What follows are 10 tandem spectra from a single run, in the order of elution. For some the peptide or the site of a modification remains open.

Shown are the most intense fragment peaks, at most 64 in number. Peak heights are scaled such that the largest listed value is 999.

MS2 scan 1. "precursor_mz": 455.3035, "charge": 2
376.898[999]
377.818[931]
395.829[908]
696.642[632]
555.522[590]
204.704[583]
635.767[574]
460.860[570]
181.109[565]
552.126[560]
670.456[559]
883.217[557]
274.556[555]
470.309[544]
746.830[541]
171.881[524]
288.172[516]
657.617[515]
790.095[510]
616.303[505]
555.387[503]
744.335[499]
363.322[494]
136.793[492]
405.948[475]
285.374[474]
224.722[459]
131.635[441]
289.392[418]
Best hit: none found
Precursor neutral mass: 908.592 Da

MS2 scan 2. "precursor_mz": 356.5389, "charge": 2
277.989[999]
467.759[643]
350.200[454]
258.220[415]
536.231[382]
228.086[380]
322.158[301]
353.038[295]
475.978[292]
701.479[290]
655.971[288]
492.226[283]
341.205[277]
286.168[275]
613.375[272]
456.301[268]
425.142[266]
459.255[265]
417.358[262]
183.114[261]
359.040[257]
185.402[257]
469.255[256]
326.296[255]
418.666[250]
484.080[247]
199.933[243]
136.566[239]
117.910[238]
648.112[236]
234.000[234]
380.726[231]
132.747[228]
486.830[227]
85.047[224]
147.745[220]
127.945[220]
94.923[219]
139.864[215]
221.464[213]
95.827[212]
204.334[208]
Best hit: unidentified
Precursor neutral mass: 711.063 Da

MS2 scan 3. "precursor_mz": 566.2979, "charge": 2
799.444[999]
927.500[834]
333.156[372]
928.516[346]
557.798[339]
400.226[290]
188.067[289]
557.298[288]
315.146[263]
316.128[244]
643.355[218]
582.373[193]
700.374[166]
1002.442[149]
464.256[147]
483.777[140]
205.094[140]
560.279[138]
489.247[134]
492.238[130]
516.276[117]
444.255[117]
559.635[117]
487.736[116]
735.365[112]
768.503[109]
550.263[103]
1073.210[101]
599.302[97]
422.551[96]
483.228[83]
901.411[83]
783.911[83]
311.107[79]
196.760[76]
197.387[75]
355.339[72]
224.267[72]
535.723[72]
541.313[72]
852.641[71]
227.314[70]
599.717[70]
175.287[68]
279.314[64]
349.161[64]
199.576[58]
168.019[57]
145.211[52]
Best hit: VSRAGATGVQW
ID confidence: 85%
Runners-up: anything else [15%]
Calculated mass: 1130.5833 Da | Intensity explained: 54% | Bonds covered: 4 of 10 | Precursor neutral mass: 1130.581 Da
Labelled peaks:
799.444[999] (b9)
927.500[834] (b10)
333.156[372] (y2)
928.516[346] (n/a)
557.798[339] (precursor-H2O++ 13C)
400.226[290] (b9++)
188.067[289] (n/a)
557.298[288] (precursor-H2O++)
315.146[263] (y2-H2O)
316.128[244] (y2-NH3)
643.355[218] (b7)
582.373[193] (n/a)
700.374[166] (b8)
1002.442[149] (n/a)
464.256[147] (b10++)
483.777[140] (n/a)
205.094[140] (y1)
560.279[138] (n/a)
489.247[134] (y4)
492.238[130] (n/a)
516.276[117] (n/a)
444.255[117] (n/a)
559.635[117] (n/a)
487.736[116] (n/a)
735.365[112] (n/a)
768.503[109] (n/a)
550.263[103] (n/a)
1073.210[101] (n/a)
599.302[97] (n/a)
422.551[96] (n/a)
483.228[83] (n/a)
901.411[83] (n/a)
783.911[83] (n/a)
311.107[79] (n/a)
196.760[76] (n/a)
197.387[75] (n/a)
355.339[72] (n/a)
224.267[72] (n/a)
535.723[72] (n/a)
541.313[72] (n/a)
852.641[71] (n/a)
227.314[70] (n/a)
599.717[70] (n/a)
175.287[68] (n/a)
279.314[64] (n/a)
349.161[64] (n/a)
199.576[58] (n/a)
168.019[57] (n/a)
145.211[52] (n/a)

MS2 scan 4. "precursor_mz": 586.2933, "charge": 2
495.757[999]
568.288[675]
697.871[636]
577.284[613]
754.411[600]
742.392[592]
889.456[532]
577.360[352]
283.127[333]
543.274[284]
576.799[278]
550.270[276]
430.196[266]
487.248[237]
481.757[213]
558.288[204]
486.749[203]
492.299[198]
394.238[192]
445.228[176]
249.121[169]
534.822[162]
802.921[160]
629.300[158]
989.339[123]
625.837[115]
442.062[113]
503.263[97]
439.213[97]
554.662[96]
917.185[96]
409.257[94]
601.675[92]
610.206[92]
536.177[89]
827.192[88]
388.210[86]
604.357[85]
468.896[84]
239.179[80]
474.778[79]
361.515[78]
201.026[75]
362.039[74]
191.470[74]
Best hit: KTDHFIFTY
ID confidence: 70%
Runners-up: anything else [30%]
Precursor neutral mass: 1170.572 Da
Labelled peaks:
495.757[999] (b8++)
568.288[675] (n/a)
697.871[636] (n/a)
577.284[613] (precursor-H2O++)
754.411[600] (n/a)
742.392[592] (b6)
889.456[532] (b7)
577.360[352] (n/a)
283.127[333] (y2)
543.274[284] (y4)
576.799[278] (n/a)
550.270[276] (n/a)
430.196[266] (y3)
487.248[237] (b8-NH3++)
481.757[213] (n/a)
558.288[204] (n/a)
486.749[203] (b8-H2O++)
492.299[198] (n/a)
394.238[192] (n/a)
445.228[176] (b7++)
249.121[169] (int FT)
534.822[162] (n/a)
802.921[160] (n/a)
629.300[158] (b5)
989.339[123] (n/a)
625.837[115] (n/a)
442.062[113] (n/a)
503.263[97] (n/a)
439.213[97] (n/a)
554.662[96] (n/a)
917.185[96] (n/a)
409.257[94] (n/a)
601.675[92] (n/a)
610.206[92] (n/a)
536.177[89] (n/a)
827.192[88] (n/a)
388.210[86] (n/a)
604.357[85] (n/a)
468.896[84] (n/a)
239.179[80] (n/a)
474.778[79] (n/a)
361.515[78] (n/a)
201.026[75] (n/a)
362.039[74] (n/a)
191.470[74] (n/a)

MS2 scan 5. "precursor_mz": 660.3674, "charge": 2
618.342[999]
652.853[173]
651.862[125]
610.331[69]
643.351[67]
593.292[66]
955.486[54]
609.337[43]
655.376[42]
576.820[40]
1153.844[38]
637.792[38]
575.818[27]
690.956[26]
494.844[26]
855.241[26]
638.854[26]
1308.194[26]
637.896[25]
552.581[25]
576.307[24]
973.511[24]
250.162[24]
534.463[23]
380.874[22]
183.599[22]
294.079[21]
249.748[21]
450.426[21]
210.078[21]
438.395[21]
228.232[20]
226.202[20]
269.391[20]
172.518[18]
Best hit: unassigned
Precursor neutral mass: 1318.720 Da

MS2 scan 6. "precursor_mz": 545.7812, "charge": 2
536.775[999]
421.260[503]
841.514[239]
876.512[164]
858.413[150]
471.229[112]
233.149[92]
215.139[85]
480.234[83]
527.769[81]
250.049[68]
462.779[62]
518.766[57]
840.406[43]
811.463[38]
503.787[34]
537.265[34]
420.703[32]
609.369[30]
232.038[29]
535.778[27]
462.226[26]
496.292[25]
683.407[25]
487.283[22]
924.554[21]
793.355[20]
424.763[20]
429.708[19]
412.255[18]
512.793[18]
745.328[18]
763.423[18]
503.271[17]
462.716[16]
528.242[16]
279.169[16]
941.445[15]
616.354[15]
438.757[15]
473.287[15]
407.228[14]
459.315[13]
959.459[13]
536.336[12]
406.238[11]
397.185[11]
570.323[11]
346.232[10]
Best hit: MDDNRLLTL
ID confidence: 70%
Runners-up: anything else [30%]
Precursor neutral mass: 1089.548 Da
Labelled peaks:
536.775[999] (precursor-H2O++)
421.260[503] (n/a)
841.514[239] (n/a)
876.512[164] (n/a)
858.413[150] (b7)
471.229[112] (b8-H2O++)
233.149[92] (y2)
215.139[85] (y2-H2O)
480.234[83] (b8++)
527.769[81] (n/a)
250.049[68] (n/a)
462.779[62] (n/a)
518.766[57] (n/a)
840.406[43] (b7-H2O)
811.463[38] (n/a)
503.787[34] (n/a)
537.265[34] (precursor-NH3++)
420.703[32] (b7-H2O++)
609.369[30] (n/a)
232.038[29] (n/a)
535.778[27] (n/a)
462.226[26] (n/a)
496.292[25] (n/a)
683.407[25] (n/a)
487.283[22] (n/a)
924.554[21] (n/a)
793.355[20] (n/a)
424.763[20] (n/a)
429.708[19] (b7++)
412.255[18] (n/a)
512.793[18] (n/a)
745.328[18] (b6)
763.423[18] (n/a)
503.271[17] (n/a)
462.716[16] (n/a)
528.242[16] (n/a)
279.169[16] (n/a)
941.445[15] (b8-H2O)
616.354[15] (n/a)
438.757[15] (n/a)
473.287[15] (n/a)
407.228[14] (n/a)
459.315[13] (y4)
959.459[13] (b8)
536.336[12] (n/a)
406.238[11] (n/a)
397.185[11] (n/a)
570.323[11] (n/a)
346.232[10] (y3)

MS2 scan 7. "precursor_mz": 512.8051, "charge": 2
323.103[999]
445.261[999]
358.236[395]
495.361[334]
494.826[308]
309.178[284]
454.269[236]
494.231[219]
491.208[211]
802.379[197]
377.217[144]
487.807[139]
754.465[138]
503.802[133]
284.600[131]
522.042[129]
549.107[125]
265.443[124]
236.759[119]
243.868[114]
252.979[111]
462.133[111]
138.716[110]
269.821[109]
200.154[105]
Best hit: no reliable match
Precursor neutral mass: 1023.596 Da

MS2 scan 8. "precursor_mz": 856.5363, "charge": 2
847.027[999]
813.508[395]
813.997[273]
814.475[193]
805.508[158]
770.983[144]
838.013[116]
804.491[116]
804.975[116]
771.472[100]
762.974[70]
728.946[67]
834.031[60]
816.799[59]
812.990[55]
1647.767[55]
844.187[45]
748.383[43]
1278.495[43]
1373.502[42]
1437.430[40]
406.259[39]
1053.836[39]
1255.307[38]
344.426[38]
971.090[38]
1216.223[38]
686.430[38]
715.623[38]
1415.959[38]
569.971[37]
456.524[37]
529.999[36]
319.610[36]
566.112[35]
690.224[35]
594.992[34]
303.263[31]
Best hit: no peptide assigned
Precursor neutral mass: 1711.058 Da

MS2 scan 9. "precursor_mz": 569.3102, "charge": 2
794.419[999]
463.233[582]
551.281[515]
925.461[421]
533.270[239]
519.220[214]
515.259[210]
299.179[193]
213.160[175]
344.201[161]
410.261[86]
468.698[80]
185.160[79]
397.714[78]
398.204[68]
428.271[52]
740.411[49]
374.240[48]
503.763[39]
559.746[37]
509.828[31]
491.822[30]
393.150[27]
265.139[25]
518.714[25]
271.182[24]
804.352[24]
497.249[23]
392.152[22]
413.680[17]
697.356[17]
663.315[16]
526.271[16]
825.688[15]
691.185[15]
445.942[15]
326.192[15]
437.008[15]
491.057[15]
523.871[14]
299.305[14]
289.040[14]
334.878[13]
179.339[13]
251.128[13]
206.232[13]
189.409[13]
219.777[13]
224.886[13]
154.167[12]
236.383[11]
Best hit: VLMPWIHEL
ID confidence: 90%
Calculated mass: 1136.6052 Da | Intensity explained: 53% | Bonds covered: 4 of 8 | Precursor neutral mass: 1136.606 Da
Labelled peaks:
794.419[999] (y6)
463.233[582] (y7++)
551.281[515] (n/a)
925.461[421] (y7)
533.270[239] (n/a)
519.220[214] (n/a)
515.259[210] (n/a)
299.179[193] (n/a)
213.160[175] (b2)
344.201[161] (b3)
410.261[86] (n/a)
468.698[80] (n/a)
185.160[79] (n/a)
397.714[78] (y6++)
398.204[68] (y3)
428.271[52] (n/a)
740.411[49] (b6)
374.240[48] (n/a)
503.763[39] (b8++)
559.746[37] (n/a)
509.828[31] (n/a)
491.822[30] (n/a)
393.150[27] (n/a)
265.139[25] (n/a)
518.714[25] (n/a)
271.182[24] (n/a)
804.352[24] (n/a)
497.249[23] (n/a)
392.152[22] (n/a)
413.680[17] (n/a)
697.356[17] (n/a)
663.315[16] (n/a)
526.271[16] (n/a)
825.688[15] (n/a)
691.185[15] (n/a)
445.942[15] (n/a)
326.192[15] (b3-H2O)
437.008[15] (n/a)
491.057[15] (n/a)
523.871[14] (n/a)
299.305[14] (n/a)
289.040[14] (n/a)
334.878[13] (n/a)
179.339[13] (n/a)
251.128[13] (n/a)
206.232[13] (n/a)
189.409[13] (n/a)
219.777[13] (n/a)
224.886[13] (n/a)
154.167[12] (n/a)
236.383[11] (n/a)

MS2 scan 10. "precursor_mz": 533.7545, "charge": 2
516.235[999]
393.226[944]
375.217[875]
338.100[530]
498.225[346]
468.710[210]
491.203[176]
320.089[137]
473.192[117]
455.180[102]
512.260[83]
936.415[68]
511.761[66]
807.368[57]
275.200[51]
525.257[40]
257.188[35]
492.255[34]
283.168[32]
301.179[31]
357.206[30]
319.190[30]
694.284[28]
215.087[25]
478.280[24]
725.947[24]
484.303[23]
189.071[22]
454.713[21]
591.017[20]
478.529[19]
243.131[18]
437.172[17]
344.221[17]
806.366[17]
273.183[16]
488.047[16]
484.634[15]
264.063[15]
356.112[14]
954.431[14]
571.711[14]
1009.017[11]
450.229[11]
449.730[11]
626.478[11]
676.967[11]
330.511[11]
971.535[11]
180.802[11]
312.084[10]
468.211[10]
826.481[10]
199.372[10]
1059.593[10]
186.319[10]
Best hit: no confident match
Precursor neutral mass: 1065.494 Da

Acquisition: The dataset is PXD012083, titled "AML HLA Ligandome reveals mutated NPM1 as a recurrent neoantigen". Species of origin: Homo sapiens. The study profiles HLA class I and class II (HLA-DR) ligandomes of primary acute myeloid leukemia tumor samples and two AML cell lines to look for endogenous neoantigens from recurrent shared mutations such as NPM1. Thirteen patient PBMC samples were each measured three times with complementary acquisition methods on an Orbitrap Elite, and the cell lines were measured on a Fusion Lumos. Sample details: material: peripheral blood mononuclear cells; clinical group: acute myeloid leukemia; extract: HLA-bound peptides (immunoprecipitation). These are peptides measured without any protease digest. Fragmented by CID.